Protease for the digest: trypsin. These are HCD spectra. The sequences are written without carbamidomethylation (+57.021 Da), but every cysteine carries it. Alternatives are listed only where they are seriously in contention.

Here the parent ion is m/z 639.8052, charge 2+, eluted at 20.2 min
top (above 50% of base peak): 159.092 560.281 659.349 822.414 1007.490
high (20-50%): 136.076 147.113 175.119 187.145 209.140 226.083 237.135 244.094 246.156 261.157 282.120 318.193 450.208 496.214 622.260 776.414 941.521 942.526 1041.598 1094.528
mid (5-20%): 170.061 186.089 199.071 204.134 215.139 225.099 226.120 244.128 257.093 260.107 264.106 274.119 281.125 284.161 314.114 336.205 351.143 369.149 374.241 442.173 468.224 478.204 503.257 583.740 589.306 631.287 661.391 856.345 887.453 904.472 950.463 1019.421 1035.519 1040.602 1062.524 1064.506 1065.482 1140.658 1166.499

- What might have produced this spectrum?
  ENMQDSSLINK
Probability correct: 99%
Lower-ranked matches: none close

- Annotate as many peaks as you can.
  147.113 -> y_1, 261.157 -> y_2, 374.241 -> y_3, 661.391 -> y_6, 776.414 -> y_7, 904.472 -> y_8, 1035.519 -> y_9, 244.094 -> b_2, 244.128 -> y_2-NH3, 887.453 -> y_8-NH3, 226.083 -> b_2-H2O, 631.287 -> precursor-NH3 2+

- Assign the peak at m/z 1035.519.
  m/z 1035.519 is due to y_9, that is, the last 9 residues (MQDSSLINK), charge 1+.

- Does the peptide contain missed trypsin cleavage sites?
  Zero missed sites.

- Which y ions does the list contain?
  y1, y2, y3, y6, y7, y8 and y9.

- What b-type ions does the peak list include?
  b2.